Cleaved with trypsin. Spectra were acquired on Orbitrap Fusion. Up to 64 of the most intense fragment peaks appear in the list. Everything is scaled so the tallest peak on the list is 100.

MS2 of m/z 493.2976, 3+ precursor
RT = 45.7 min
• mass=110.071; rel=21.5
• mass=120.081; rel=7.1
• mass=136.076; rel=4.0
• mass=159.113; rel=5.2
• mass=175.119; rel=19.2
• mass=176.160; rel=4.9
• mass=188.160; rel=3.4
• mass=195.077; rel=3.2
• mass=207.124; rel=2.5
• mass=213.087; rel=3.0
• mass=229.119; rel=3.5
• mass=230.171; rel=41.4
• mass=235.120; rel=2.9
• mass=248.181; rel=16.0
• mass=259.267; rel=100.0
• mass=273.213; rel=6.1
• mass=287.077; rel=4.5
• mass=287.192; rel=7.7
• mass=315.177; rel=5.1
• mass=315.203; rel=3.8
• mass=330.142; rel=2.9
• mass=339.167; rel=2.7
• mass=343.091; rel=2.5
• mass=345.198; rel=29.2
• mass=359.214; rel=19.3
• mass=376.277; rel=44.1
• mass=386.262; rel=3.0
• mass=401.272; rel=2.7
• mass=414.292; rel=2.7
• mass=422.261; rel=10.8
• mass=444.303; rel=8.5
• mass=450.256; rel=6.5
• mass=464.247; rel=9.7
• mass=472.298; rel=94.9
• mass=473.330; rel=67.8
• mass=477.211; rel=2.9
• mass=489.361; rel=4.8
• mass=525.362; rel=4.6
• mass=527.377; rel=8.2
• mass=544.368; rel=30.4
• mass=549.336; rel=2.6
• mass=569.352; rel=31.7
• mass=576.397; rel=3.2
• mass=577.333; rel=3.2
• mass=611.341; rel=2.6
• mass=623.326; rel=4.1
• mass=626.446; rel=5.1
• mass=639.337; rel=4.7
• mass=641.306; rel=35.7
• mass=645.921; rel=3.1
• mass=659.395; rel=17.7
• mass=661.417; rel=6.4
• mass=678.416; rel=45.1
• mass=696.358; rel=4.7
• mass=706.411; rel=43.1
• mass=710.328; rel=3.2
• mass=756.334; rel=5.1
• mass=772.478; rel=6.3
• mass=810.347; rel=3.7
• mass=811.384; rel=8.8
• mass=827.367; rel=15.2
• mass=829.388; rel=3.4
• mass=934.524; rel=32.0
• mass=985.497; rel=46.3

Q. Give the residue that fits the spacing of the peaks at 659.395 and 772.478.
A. The interval measures 113.083 and matches leucine or isoleucine (L/I), residue mass 113.084.

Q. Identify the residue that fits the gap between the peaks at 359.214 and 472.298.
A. The interval measures 113.084 and matches leucine or isoleucine (L/I), residue mass 113.084.

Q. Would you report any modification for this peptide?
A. Yes, the peptide has a TMT 6/10/11-plex tag on the N-terminus, deamidation on N6 and a TMT 6/10/11-plex tag on K9.

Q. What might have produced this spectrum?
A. (+229.16)-ELPHIN(+0.98)APK(+229.16) - 0.99

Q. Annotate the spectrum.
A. [(110.07, "immonium H"), (207.12, "internal PH-CO"), (229.12, "internal IN(+0.98)"), (230.17, "intact tag"), (235.12, "internal PH"), (359.21, "b1"), (376.28, "y1"), (444.30, "a2"), (472.30, "b2"), (473.33, "y2"), (544.37, "y3"), (569.35, "b3"), (659.40, "y4"), (678.42, "a4"), (706.41, "b4"), (772.48, "y5"), (934.52, "b6")]

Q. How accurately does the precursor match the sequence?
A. Referenced to the computed m/z of 493.2975, the error is +0.2 ppm.

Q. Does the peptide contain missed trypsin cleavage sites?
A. Missed cleavages: none.